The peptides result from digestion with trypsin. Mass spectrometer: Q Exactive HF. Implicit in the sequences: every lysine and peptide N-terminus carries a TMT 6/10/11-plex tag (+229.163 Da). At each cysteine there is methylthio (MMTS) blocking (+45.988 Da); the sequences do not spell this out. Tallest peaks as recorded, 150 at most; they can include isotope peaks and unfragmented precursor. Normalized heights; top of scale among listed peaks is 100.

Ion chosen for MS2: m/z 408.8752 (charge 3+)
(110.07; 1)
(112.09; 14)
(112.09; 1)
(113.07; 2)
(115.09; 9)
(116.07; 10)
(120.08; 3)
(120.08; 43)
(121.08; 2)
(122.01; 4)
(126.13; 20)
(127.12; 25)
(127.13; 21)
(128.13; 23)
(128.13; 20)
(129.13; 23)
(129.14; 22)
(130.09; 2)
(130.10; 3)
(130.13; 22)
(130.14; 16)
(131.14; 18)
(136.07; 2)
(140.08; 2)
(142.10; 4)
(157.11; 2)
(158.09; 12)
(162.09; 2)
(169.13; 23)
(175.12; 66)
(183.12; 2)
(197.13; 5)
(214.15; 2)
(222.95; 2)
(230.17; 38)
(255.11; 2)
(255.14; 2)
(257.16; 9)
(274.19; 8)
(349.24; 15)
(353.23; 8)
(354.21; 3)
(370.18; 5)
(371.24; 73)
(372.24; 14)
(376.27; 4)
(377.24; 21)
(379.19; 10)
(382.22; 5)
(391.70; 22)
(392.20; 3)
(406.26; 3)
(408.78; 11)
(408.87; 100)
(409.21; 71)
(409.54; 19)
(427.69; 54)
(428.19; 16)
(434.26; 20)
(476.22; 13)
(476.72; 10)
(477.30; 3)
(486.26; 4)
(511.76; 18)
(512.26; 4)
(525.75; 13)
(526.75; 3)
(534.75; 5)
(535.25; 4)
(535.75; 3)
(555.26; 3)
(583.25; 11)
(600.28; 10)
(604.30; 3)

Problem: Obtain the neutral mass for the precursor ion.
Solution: Result 1223.604 Da; calc: (m/z − 1.00728) × 3.

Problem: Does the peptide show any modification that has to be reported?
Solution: Modifications to report: none.

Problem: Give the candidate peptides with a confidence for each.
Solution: FGCRDPVR (confidence 0.99)

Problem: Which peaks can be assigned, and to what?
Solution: y1 +R at 175.12 | y2 +V at 274.19 | y3 +P at 371.24 | y4 +D at 486.26 | b1 +F at 377.24 | b2 +G at 434.26 | b3 +C at 583.25 | b4^2 +R at 370.18 | b5^2 +D at 427.69 | b6^2 +P at 476.22 | b7^2 +V at 525.75 | y1-18 at 157.11 | y1-17 at 158.09 | y2-17 at 257.16 | y3-18 at 353.23 | y3-17 at 354.21 | a1 at 349.24 | a2 at 406.26 | a3 at 555.26 | prec^3 at 408.87 | int(PV-28) at 169.13 | int(PV) at 197.13 | Imm-R-17 at 112.09 | Imm-F at 120.08 | tag ion at 230.17 | reporter at 126.13 | reporter at 127.12 | reporter at 127.13 | reporter at 128.13 | reporter at 128.13 | reporter at 129.13 | reporter at 129.14 | reporter at 130.13 | reporter at 130.14 | reporter at 131.14 | Imm-F+i at 121.08 | y3+i at 372.24 | prec^3+i at 409.21 | prec^3+2i at 409.54 | b5^2+i at 428.19 | b6^2+i at 476.72

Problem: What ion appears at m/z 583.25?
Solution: It is b3 at m/z 583.25: the first 3 residues (FGC), charge 1+.

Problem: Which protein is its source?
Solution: Glycogen phosphorylase, brain form (Pygb, Q8CI94, Mus musculus), residues 317 to 324; the same sequence is also encoded elsewhere (other genes: 3).